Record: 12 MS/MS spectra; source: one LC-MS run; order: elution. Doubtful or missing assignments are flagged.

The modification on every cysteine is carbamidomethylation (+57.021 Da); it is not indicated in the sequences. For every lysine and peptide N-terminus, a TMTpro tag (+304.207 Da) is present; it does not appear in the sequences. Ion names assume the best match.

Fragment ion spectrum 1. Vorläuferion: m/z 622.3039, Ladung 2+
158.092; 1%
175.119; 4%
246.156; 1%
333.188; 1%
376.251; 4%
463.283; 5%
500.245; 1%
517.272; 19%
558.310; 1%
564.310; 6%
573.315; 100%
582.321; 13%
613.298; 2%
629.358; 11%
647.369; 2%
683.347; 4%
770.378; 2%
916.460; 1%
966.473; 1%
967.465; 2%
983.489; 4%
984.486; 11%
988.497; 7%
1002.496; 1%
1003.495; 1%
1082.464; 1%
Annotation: 573.32 [parent-H3PO4++], 517.27 [y5+], 629.36 [b4-H3PO4+], 463.28 [b2+], 175.12 [y1+], 683.35 [y7-H3PO4+], 376.25 [b1+], 770.38 [y8-H3PO4+], 613.30 [parent-H2O++], 246.16 [y2+], 333.19 [y3+], 158.09 [y1-NH3+], 500.25 [y5-NH3+]
Putative IDs:
1. ASPS[Phospho]PSSAR | confident
Monoisotopic mass: 1242.5930 Da | Share of listed intensity explained: 75% | Organism: Homo sapiens | Measured neutral mass: 1242.593 Da | Order not shown by the fragments: P3-S4, P5-S6

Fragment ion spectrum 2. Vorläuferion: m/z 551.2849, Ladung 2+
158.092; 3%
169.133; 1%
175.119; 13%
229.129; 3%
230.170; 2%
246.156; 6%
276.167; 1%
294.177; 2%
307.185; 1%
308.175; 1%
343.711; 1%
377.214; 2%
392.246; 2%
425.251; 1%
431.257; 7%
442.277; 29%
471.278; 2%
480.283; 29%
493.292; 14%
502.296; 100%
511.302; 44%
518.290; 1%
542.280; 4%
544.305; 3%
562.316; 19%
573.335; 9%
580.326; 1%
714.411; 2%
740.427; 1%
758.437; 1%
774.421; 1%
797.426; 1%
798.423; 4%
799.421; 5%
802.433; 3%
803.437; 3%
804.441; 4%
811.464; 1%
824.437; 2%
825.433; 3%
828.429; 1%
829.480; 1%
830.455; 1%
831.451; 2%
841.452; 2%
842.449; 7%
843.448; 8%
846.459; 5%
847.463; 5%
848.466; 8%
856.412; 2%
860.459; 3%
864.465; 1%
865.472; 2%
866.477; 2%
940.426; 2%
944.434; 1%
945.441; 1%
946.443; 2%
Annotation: 502.30 [parent-H3PO4++], 511.30 [y5-H3PO4+], 442.28 [y4+], 562.32 [b3-H3PO4+], 493.29 [b2+], 175.12 [y1+], 246.16 [y2+], 542.28 [parent-H2O++], 229.13 [y2-NH3+], 158.09 [y1-NH3+], 392.25 [b1+], 856.41 [b5+], 829.48 [b6-H3PO4+], 425.25 [y4-NH3+], 758.44 [b5-H3PO4+]
Putative IDs:
1. STS[Phospho]PVAR | confident
Monoisotopic mass: 1100.5552 Da | Share of listed intensity explained: 62% | Organism: Homo sapiens | Measured neutral mass: 1100.555 Da | Order not shown by the fragments: P4-V5

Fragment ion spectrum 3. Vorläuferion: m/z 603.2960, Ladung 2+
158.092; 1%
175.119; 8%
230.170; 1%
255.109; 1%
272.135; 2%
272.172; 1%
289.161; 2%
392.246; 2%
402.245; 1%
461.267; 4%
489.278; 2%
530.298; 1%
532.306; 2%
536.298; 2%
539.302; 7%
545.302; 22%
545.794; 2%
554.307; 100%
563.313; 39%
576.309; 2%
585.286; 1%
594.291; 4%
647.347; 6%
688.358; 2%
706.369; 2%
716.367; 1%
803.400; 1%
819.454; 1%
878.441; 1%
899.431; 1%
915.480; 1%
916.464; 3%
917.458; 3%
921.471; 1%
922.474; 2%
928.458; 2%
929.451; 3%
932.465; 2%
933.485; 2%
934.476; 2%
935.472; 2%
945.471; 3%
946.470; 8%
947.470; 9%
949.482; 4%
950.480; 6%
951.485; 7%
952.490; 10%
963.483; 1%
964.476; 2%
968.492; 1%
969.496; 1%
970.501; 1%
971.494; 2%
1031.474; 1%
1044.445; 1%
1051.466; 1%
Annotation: 554.31 [parent-H3PO4++], 175.12 [y1+], 647.35 [y6+], 594.29 [parent-H2O++], 461.27 [b2-H3PO4+], 272.14 [y2-NH3+], 576.31 [y5+], 489.28 [y4+], 706.37 [b5-H3PO4+], 532.31 [b3-H3PO4+], 392.25 [b1+], 289.16 [y2+], 819.45 [b6-H3PO4+], 158.09 [y1-NH3+], 716.37 [y7-H3PO4+], 402.25 [y3+], 1031.47 [b7+]
Putative IDs:
1. SS[Phospho]ASSLNR | probable
Monoisotopic mass: 1204.5774 Da | Share of listed intensity explained: 46% | Organism: Homo sapiens | Measured neutral mass: 1204.577 Da | Order not shown by the fragments: none

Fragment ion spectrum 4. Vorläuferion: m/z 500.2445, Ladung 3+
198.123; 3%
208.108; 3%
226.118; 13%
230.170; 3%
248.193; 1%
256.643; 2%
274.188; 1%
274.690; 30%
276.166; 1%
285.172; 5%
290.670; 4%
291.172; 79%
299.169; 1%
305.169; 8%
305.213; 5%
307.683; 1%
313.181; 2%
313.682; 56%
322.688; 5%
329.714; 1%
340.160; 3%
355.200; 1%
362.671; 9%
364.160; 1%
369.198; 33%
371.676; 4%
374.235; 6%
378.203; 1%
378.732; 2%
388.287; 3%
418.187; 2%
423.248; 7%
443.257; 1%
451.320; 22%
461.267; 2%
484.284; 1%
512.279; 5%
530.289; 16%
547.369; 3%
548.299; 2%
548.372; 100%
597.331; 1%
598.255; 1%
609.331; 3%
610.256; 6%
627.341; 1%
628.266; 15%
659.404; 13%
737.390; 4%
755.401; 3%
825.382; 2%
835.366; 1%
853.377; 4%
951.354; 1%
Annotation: 548.37 [y2+], 274.69 [y2++], 451.32 [y1+], 628.27 [b3-H3PO4+], 659.40 [y3-NH3+], 305.21 [cleaved tag], 853.38 [b5-H3PO4+], 378.73 [y4-NH3++], 461.27 [b2-H3PO4+], 951.35 [b5+]
Putative IDs:
1. S[Phospho]SS[Phospho]PQPK | possible
2. SS[Phospho]S[Phospho]PQPK | unlikely
The peaks do not settle the modification site.
Measured neutral mass: 1497.712 Da

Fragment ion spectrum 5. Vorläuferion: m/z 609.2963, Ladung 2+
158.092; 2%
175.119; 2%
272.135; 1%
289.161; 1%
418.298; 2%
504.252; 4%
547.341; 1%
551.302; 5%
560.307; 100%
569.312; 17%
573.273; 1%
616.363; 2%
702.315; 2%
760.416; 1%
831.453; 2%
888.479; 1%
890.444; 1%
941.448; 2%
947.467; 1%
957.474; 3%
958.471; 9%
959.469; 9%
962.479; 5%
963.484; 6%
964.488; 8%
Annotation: 560.31 [parent-H3PO4++], 504.25 [y6+], 158.09 [y1-NH3+], 616.36 [b3-H3PO4+], 702.32 [y8-H3PO4+], 175.12 [y1+], 418.30 [b1+], 831.45 [b6-H3PO4+], 272.14 [y3-NH3+], 573.27 [y7-H3PO4+], 289.16 [y3+], 760.42 [b5-H3PO4+], 547.34 [b2+], 888.48 [b7-H3PO4+]
Putative IDs:
1. LES[Phospho]SGAGGR | confident
Monoisotopic mass: 1216.5774 Da | Share of listed intensity explained: 65% | Organism: Homo sapiens | Measured neutral mass: 1216.578 Da | Order not shown by the fragments: S4-A6

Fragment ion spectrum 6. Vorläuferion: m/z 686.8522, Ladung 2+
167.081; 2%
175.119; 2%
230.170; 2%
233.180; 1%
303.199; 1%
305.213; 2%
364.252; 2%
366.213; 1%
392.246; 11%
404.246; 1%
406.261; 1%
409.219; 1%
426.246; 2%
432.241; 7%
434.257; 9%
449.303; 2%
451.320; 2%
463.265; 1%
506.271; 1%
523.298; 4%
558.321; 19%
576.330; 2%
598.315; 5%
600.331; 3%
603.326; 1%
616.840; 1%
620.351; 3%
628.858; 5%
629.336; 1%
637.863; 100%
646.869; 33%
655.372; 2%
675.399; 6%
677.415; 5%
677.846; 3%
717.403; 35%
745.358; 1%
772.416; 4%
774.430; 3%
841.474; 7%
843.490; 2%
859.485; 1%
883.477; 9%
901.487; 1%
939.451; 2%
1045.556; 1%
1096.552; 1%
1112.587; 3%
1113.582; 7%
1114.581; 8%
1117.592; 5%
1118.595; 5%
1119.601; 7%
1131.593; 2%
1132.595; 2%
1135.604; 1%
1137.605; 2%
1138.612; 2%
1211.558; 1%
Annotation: 637.86 [parent-H3PO4++], 717.40 [y7+], 558.32 [b3-H3PO4+], 392.25 [b1+], 883.48 [y9-H3PO4+], 523.30 [y5+], 620.35 [y6+], 677.85 [parent-H2O++], 305.21 [cleaved tag], 655.37 [b4-H3PO4+], 364.25 [a1+], 175.12 [y1+], 426.25 [y4+], 409.22 [y4-NH3+], 506.27 [y5-NH3+], 603.33 [y6-NH3+]
Putative IDs:
1. SPS[Phospho]PPPPPGR | probable
Monoisotopic mass: 1371.6873 Da | Share of listed intensity explained: 55% | Organism: Homo sapiens | Measured neutral mass: 1371.690 Da | Order not shown by the fragments: P2-S3, P7-G9

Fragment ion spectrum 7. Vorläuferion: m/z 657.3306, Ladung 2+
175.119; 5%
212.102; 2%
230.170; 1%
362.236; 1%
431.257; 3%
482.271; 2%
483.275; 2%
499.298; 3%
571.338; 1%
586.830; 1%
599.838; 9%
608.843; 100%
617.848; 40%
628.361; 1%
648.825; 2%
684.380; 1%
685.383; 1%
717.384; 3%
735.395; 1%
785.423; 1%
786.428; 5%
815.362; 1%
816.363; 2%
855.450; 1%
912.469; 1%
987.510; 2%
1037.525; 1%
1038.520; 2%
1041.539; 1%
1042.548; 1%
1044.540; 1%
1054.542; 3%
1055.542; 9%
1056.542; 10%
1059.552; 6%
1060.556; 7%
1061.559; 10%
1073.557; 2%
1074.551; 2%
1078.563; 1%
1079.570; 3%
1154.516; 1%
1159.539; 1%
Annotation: 175.12 [y1+], 431.26 [b2-H3PO4+], 499.30 [y4+], 717.38 [b6-H3PO4+], 482.27 [y4-NH3+], 785.42 [y8+], 815.36 [b6+], 362.24 [b1+], 684.38 [y7+]
Putative IDs:
1. GS[Phospho]TGGAPNLR | probable
Monoisotopic mass: 1312.6461 Da | Share of listed intensity explained: 8% | Organism: Homo sapiens | Measured neutral mass: 1312.647 Da | Order not shown by the fragments: G4-A6, P7-L9

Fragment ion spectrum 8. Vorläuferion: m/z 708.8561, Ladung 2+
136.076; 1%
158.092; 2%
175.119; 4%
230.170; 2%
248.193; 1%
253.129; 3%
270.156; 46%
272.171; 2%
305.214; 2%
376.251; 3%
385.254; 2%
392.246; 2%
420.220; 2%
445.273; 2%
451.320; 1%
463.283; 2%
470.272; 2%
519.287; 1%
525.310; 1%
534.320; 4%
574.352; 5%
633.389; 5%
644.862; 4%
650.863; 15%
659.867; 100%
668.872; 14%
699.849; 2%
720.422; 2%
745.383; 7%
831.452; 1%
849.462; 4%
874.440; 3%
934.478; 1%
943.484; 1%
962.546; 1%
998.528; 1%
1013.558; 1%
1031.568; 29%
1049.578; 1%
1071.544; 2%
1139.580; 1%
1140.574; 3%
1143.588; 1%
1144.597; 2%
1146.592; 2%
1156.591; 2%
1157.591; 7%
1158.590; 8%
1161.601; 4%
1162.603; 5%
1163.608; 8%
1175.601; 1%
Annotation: 659.87 [parent-H3PO4++], 745.38 [y7+], 574.35 [b3-H3PO4+], 175.12 [y1+], 699.85 [parent-H2O++], 392.25 [b1+], 158.09 [y1-NH3+], 305.21 [cleaved tag], 420.22 [y4+], 519.29 [y5+]
Putative IDs:
1. SIS[Phospho]PEVSASR | confident
Monoisotopic mass: 1415.6982 Da | Share of listed intensity explained: 38% | Organism: Homo sapiens | Measured neutral mass: 1415.698 Da | Order not shown by the fragments: I2-S3, P4-E5, S7-S9

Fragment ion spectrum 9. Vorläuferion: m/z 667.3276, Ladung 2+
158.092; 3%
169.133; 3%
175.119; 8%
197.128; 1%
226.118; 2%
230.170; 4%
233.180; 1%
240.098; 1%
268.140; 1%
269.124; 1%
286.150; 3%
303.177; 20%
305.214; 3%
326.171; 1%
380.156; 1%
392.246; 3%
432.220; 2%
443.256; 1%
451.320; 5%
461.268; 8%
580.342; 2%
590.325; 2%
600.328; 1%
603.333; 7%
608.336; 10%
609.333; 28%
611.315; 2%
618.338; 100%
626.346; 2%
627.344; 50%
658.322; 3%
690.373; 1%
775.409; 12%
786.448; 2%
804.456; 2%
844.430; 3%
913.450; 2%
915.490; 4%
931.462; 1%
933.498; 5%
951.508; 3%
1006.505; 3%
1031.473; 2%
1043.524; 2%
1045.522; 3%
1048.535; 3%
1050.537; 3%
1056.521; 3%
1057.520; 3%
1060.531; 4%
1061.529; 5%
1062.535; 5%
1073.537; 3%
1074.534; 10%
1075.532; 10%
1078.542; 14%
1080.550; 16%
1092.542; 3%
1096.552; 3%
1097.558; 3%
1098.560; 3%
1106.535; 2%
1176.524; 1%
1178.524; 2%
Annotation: 618.34 [parent-H3PO4++], 303.18 [y2+], 775.41 [y6+], 608.34 [b3-H3PO4+], 175.12 [y1+], 461.27 [b2-H3PO4+], 933.50 [b6-H3PO4+], 392.25 [b1+], 844.43 [y7-H3PO4+], 286.15 [y2-NH3+], 658.32 [parent-H2O++], 158.09 [y1-NH3+], 305.21 [cleaved tag], 169.13 [internal PV-CO], 1031.47 [b6+], 804.46 [b5-H3PO4+], 611.32 [y5-NH3+], 432.22 [y3+], 326.17 [internal PVE], 197.13 [internal PV]
Putative IDs:
1. SS[Phospho]FPVEQR | confident
Monoisotopic mass: 1332.6400 Da | Share of listed intensity explained: 46% | Organism: Homo sapiens | Measured neutral mass: 1332.641 Da | Order not shown by the fragments: F3-V5

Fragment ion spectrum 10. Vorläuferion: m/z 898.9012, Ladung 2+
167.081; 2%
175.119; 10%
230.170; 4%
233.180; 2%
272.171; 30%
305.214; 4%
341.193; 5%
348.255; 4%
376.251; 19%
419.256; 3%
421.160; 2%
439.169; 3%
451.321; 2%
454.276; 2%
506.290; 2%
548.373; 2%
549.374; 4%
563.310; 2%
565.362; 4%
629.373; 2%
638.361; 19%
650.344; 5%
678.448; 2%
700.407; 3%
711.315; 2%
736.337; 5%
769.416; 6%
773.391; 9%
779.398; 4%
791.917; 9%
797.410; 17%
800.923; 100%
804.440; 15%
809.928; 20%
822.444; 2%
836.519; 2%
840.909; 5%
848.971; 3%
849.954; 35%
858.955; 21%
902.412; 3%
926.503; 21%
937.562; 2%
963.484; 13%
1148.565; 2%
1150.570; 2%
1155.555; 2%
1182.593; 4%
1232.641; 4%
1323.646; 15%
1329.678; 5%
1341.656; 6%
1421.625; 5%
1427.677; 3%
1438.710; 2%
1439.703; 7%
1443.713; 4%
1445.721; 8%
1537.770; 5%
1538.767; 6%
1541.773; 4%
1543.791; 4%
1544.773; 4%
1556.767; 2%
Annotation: 272.17 [y2+], 638.36 [y6-H3PO4+], 797.41 [b5+], 963.48 [b7-H3PO4+], 175.12 [y1+], 769.42 [a5+], 650.34 [b4+], 341.19 [y3-H3PO4+], 736.34 [y6+], 305.21 [cleaved tag], 779.40 [b5-H2O+], 902.41 [y8-H3PO4+], 439.17 [y3+], 419.26 [b1+], 454.28 [y4-H3PO4+], 506.29 [b2+], 563.31 [b3+], 421.16 [y3-H2O+]
Putative IDs:
1. NSGSFPS[Phospho]PSIS[Phospho]PR | confident
Monoisotopic mass: 1795.7868 Da | Share of listed intensity explained: 26% | Organism: Homo sapiens | Measured neutral mass: 1795.788 Da | Order not shown by the fragments: P6-S7, P8-I10

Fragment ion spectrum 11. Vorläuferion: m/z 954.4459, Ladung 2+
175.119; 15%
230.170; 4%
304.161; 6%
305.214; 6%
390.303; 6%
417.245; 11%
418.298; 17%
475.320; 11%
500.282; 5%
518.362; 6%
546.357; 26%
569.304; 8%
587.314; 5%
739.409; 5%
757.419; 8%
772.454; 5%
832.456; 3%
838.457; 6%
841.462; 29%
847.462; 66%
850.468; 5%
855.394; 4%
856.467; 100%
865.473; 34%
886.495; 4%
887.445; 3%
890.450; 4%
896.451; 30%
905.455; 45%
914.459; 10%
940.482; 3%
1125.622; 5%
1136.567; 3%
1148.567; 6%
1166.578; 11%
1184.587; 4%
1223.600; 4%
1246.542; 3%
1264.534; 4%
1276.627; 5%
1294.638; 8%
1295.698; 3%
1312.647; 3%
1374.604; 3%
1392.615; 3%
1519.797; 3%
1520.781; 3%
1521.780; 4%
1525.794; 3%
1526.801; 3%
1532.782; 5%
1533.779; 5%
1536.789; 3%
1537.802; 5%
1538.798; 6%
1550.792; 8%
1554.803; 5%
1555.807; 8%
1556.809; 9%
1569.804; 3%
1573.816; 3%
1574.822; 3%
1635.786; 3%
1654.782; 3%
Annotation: 905.46 [parent-H3PO4++], 546.36 [b3+], 418.30 [b1+], 175.12 [y1+], 417.25 [y3+], 475.32 [b2+], 757.42 [y7-H3PO4+], 518.36 [a3+], 390.30 [a1+], 305.21 [cleaved tag], 304.16 [y2+], 1125.62 [b9-H3PO4+], 500.28 [y4-H3PO4+], 772.45 [b5+], 587.31 [y5-H3PO4+], 1223.60 [b9+], 886.50 [b6+], 855.39 [y7+], 1392.62 [y13-H3PO4+], 1635.79 [b13-H3PO4+]
Putative IDs:
1. LGAPENS[Phospho]GIST[Phospho]LER | probable
2. LGAPENS[Phospho]GIS[Phospho]TLER | unlikely
The peaks do not settle the modification site.
Monoisotopic mass: 1906.8763 Da | Share of listed intensity explained: 31% | Organism: Homo sapiens | Measured neutral mass: 1906.877 Da | Order not shown by the fragments: P4-E5, G8-I9, S10-T11

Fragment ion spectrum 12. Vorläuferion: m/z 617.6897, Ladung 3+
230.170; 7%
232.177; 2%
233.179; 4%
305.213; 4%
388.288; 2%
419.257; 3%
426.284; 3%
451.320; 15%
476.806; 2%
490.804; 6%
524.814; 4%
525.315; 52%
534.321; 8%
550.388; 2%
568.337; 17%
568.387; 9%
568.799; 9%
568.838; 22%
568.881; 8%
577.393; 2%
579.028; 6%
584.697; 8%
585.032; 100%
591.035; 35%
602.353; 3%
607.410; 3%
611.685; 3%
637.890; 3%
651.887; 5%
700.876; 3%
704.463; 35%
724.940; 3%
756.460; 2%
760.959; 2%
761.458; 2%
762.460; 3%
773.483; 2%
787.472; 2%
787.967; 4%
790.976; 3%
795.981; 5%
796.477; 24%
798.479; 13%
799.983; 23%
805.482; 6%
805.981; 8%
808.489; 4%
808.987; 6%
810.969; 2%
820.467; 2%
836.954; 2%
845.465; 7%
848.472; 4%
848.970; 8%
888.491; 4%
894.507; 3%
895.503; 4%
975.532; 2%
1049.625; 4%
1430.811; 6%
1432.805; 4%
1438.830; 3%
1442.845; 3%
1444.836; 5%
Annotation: 585.03 [parent-H3PO4+++], 525.32 [b4-H3PO4++], 704.46 [y4+], 451.32 [y1+], 490.80 [b3++], 651.89 [b7-H3PO4++], 305.21 [cleaved tag], 1432.81 [y7+], 1049.63 [b4-H3PO4+], 426.28 [b2++], 419.26 [b1+], 602.35 [b6-H3PO4++], 611.69 [parent-H2O+++], 700.88 [b7++], 607.41 [y3+], 773.48 [y5-H3PO4+], 550.39 [y2+]
Putative IDs:
1. NKES[Phospho]PGVK | confident
Monoisotopic mass: 1850.0485 Da | Share of listed intensity explained: 45% | Organism: Homo sapiens | Measured neutral mass: 1850.047 Da | Order not shown by the fragments: none

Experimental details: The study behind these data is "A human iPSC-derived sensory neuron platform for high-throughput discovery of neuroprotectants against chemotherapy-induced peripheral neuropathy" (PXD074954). This sample is of Homo sapiens origin. The sample: run type: fraction series; extract: Fe-NTA phosphopeptide enrichment; fraction: 9. Protein cleavage by trypsin. Fragmentation by HCD; spectra measured on Orbitrap Ascend.